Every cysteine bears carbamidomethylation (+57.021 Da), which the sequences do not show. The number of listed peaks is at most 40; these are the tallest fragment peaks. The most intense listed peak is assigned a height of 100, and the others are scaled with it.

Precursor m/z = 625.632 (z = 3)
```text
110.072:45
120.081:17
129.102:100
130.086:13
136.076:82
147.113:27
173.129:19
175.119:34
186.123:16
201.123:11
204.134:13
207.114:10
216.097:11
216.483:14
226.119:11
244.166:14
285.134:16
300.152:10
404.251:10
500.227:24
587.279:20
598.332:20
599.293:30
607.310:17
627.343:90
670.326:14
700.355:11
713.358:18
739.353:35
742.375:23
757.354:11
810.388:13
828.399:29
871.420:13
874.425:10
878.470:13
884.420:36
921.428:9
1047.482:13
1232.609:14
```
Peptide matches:
1) HFSQVASAYGNN[Deamidated]GHGLSK (confidence 98%)
PTMs: deamidation on N12; Elemental formula: C81H119N25O27; Calculated monoisotopic mass: 1873.8707 Da; Matched intensity: 65%; From protein: 3-hydroxyisobutyryl-CoA hydrolase (LOC100823548, I1GXN4); Position in protein: 342-359; Organism: Brachypodium distachyon; Measured neutral mass: 1873.874 Da; Residues the ladder does not order: H1-F2, S3-Q4, G10-N11, G13-H14, G15-S17
Interpreted peaks: 129.10 -> y1-18; 136.08 -> imm Y; 110.07 -> imm H; 884.42 -> y9; 739.35 -> b7-18; 599.29 -> b5; 828.40 -> b8; 147.11 -> y1; 500.23 -> b4; 598.33 -> y6; 173.13 -> internal LS-28; 713.36 -> y7; 120.08 -> imm F; 285.13 -> b2; 670.33 -> b6; 130.09 -> y1-17; 810.39 -> b8-18; 1047.48 -> y10; 757.35 -> b7; 216.10 -> internal SQ; 201.12 -> internal LS; 404.25 -> y4; 300.15 -> b5^2

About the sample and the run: The specimen is from Brachypodium distachyon. Digestion enzyme: trypsin. What were the spectra measured on? Q Exactive HF. Fragment m/z values are singly charged equivalents where a charge could be assigned, and as recorded otherwise.